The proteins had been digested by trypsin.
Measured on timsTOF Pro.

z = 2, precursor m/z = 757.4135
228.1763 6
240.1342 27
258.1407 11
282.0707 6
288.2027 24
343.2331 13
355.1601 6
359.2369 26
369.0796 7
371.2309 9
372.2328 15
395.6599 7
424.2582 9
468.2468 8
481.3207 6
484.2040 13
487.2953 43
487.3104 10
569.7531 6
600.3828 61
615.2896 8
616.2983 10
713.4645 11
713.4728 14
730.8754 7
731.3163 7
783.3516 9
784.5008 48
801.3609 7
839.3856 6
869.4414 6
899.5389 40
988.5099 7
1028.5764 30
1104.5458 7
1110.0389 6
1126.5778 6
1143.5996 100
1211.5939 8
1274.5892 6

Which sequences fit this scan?
GSLIDEDALIQALR
Chance of being right: 99%

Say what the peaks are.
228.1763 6 ?
240.1342 27 b(3)-H2O
258.1407 11 b(3)
282.0707 6 ?
288.2027 24 y(2)
343.2331 13 a(4)
355.1601 6 ?
359.2369 26 y(3)
369.0796 7 ?
371.2309 9 b(4)
372.2328 15 ?
395.6599 7 ?
424.2582 9 ?
468.2468 8 b(5)-H2O
481.3207 6 ?
484.2040 13 ?
487.2953 43 y(4)
487.3104 10 ?
569.7531 6 ?
600.3828 61 y(5)
615.2896 8 b(6)
616.2983 10 ?
713.4645 11 y(6)
713.4728 14 ?
730.8754 7 ?
731.3163 7 ?
783.3516 9 b(8)-H2O
784.5008 48 y(7)
801.3609 7 b(8)
839.3856 6 ?
869.4414 6 ?
899.5389 40 y(8)
988.5099 7 ?
1028.5764 30 y(9)
1104.5458 7 ?
1110.0389 6 ?
1126.5778 6 y(10)-NH3
1143.5996 100 y(10)
1211.5939 8 ?
1274.5892 6 ?

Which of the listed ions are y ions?
y2, y3, y4, y5, y6, y7, y8, y9 and y10.

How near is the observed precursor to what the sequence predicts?
The calculated value is m/z 757.4147, and the resulting error is -1.5 ppm.

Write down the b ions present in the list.
b3, b4, b6 and b8.

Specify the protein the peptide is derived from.
Gluconate 2-dehydrogenase (CCNA_02230, A0A0H3C9W1), residues 238 to 251.